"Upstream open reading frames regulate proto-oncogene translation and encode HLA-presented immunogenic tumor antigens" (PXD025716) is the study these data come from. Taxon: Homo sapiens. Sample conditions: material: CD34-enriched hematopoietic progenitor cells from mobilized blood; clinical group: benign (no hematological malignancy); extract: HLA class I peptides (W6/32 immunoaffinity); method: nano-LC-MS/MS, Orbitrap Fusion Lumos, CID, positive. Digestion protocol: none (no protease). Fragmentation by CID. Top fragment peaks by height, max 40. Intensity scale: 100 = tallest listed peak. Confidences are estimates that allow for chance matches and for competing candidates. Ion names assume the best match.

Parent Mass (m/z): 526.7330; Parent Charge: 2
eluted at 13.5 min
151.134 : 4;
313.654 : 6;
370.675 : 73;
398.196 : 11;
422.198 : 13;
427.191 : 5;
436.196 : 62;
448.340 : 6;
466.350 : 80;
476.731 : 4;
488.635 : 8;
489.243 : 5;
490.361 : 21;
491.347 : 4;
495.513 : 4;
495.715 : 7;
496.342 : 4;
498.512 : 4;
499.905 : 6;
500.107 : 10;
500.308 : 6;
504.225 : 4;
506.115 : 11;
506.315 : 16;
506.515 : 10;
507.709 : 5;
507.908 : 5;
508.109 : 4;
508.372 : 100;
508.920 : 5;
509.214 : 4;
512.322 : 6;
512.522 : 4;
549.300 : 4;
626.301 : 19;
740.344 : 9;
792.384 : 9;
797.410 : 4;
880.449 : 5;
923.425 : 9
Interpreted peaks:
489.243 b5
626.301 b6
313.654 b6²⁺
740.344 b7
370.675 b7²⁺
436.196 b8²⁺
427.191 b8-H2O²⁺
Hits:
#1 SRSGTHNMY (0.99)
PTMs: none; Chemical formula: C42H65N15O15S; Monoisotopic mass: 1051.4505 Da; Precursor error: +0.9 ppm; Intensity explained: 31%; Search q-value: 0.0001; Source protein: Large ribosomal subunit protein eL20 (RPL18A, Q02543); Residues: 86-94; Measured neutral mass: 1051.451 Da